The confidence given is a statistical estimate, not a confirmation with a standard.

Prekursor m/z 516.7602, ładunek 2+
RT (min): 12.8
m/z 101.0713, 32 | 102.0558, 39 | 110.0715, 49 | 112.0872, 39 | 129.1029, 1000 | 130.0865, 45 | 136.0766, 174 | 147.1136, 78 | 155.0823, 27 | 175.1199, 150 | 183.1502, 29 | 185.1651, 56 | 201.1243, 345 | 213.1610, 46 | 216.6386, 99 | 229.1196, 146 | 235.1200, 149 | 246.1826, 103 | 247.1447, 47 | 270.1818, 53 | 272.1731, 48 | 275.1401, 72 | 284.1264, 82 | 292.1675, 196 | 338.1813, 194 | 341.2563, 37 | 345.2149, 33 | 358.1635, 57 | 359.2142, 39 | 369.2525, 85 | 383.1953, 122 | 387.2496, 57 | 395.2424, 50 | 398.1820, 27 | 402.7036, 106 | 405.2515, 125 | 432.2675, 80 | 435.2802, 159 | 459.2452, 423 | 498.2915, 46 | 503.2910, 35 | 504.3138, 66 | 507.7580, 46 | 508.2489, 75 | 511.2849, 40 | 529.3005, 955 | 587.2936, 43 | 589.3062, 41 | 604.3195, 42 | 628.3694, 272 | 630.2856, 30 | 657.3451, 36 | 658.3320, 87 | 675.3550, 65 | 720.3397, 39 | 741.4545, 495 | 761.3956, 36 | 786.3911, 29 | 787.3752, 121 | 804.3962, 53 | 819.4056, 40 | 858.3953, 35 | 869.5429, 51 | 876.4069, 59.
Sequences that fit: {"DIEAGDTRR": "99%"}
Theoretical neutral mass: 1031.4996 Da
Precursor mass error: +6.1 ppm
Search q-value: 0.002
Precursor neutral mass: 1031.506 Da
Cleavage: one end was not made by the enzyme
Stretches of unproven order: G5-D6, T7-R8
What each peak is:
m/z 101.0713, 32 unassigned | 102.0558, 39 imm E | 110.0715, 49 unassigned | 112.0872, 39 imm R-NH3 | 129.1029, 1000 unassigned | 130.0865, 45 unassigned | 136.0766, 174 unassigned | 147.1136, 78 unassigned | 155.0823, 27 unassigned | 175.1199, 150 y1 | 183.1502, 29 unassigned | 185.1651, 56 unassigned | 201.1243, 345 a2 | 213.1610, 46 unassigned | 216.6386, 99 unassigned | 229.1196, 146 b2 | 235.1200, 149 unassigned | 246.1826, 103 unassigned | 247.1447, 47 unassigned | 270.1818, 53 unassigned | 272.1731, 48 unassigned | 275.1401, 72 unassigned | 284.1264, 82 unassigned | 292.1675, 196 unassigned | 338.1813, 194 y6^2 | 341.2563, 37 unassigned | 345.2149, 33 unassigned | 358.1635, 57 b3 | 359.2142, 39 unassigned | 369.2525, 85 unassigned | 383.1953, 122 unassigned | 387.2496, 57 unassigned | 395.2424, 50 unassigned | 398.1820, 27 unassigned | 402.7036, 106 y7^2 | 405.2515, 125 unassigned | 432.2675, 80 y3 | 435.2802, 159 unassigned | 459.2452, 423 y8^2 | 498.2915, 46 unassigned | 503.2910, 35 unassigned | 504.3138, 66 unassigned | 507.7580, 46 precursor-H2O^2 | 508.2489, 75 precursor-NH3^2 | 511.2849, 40 unassigned | 529.3005, 955 unassigned | 587.2936, 43 y5-NH3 | 589.3062, 41 unassigned | 604.3195, 42 y5 | 628.3694, 272 unassigned | 630.2856, 30 unassigned | 657.3451, 36 y6-H2O | 658.3320, 87 y6-NH3 | 675.3550, 65 y6 | 720.3397, 39 unassigned | 741.4545, 495 unassigned | 761.3956, 36 unassigned | 786.3911, 29 y7-H2O | 787.3752, 121 y7-NH3 | 804.3962, 53 y7 | 819.4056, 40 unassigned | 858.3953, 35 b8 | 869.5429, 51 unassigned | 876.4069, 59 unassigned.

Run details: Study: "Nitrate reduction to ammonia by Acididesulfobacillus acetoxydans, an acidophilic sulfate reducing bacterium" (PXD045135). Organism(s): Acididesulfobacillus acetoxydans. Sample details: strain: DSM 29876; material: cells; medium: anoxic basal medium with glycerol and yeast extract; time: mid-exponential phase; treatment: nitrate as electron acceptor (20 mM nitrate). Proteins were subjected to digestion with trypsin. Which instrument and fragmentation? Orbitrap Exploris 480 and HCD.